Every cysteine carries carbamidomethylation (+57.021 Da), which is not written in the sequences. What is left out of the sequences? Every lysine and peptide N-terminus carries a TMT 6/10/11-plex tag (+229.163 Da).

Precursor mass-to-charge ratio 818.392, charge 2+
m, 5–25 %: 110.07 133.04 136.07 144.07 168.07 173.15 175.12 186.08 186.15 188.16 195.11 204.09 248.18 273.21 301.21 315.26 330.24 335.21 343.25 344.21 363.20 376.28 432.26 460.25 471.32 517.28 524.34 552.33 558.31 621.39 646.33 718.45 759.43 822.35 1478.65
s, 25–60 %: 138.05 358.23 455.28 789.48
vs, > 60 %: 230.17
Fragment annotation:
m/z 175.12: y1
m/z 822.35: y6
m/z 343.25: b1
m/z 471.32: b2
m/z 315.26: a1
m/z 133.04: C(cam) immonium
m/z 230.17: tag ion
Top candidate: IQIDDNNCVCR
How sure: uncertain, 50%
Not ruled out: other [uncertain, 50%]

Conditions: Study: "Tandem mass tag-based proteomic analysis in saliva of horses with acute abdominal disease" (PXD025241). The sample derives from Equus caballus. Sample conditions: material: saliva; mixed conditions: acute abdominal disease and healthy horses with pooled internal standard. The peptides come from proteins digested with trypsin. Tandem mass spectra were obtained on Q Exactive Plus.